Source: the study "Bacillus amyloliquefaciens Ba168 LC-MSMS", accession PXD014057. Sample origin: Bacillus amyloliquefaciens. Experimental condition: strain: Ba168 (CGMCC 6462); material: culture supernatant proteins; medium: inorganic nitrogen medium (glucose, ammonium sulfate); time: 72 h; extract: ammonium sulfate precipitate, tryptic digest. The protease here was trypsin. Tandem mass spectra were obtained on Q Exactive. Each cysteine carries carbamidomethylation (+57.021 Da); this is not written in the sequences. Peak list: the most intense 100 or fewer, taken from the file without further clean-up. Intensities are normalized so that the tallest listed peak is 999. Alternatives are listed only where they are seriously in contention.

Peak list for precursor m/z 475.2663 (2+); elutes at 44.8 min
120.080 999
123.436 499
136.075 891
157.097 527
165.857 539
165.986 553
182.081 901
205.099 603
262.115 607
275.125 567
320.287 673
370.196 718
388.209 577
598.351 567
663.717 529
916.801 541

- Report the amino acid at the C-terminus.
  Tyrosine, symbol Y.

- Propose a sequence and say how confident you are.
  HHLPLVAY
Confidence: 0.98
Not ruled out: n/a

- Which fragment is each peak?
  y1+ = 182.081 | b2+ = 275.125 | b3+ = 388.209 | b5+ = 598.351 | b3-H2O+ = 370.196 | Imm-Y = 136.075

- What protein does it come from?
  Delta-aminolevulinic acid dehydratase (BKP66_12070, A0AAP7N5J4), residues 265 to 272 (shared; other genes: 1).

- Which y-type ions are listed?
  y1.

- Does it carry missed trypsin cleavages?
  No.